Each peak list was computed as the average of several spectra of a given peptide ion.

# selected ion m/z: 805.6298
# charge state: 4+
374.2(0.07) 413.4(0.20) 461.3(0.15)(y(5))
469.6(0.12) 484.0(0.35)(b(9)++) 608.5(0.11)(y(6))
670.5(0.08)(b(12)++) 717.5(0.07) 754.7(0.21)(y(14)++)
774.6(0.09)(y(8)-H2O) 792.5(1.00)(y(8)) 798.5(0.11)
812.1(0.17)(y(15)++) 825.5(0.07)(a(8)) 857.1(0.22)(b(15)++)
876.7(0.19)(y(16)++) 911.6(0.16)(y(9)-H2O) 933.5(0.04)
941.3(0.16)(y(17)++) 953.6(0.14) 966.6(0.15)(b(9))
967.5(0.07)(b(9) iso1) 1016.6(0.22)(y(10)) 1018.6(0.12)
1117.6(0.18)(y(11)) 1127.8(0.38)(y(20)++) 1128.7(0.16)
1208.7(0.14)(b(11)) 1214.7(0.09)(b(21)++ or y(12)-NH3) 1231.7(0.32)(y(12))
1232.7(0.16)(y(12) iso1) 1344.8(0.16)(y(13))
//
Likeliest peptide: PAESMISHIIEMEEDYINTSHPSFIGGSK 0.90
PTMs: none
Bond coverage: 13 of 28

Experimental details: Sample: Zea mays. The fragments were produced by HCD. Fragment m/z values are accurate only to about 0.5.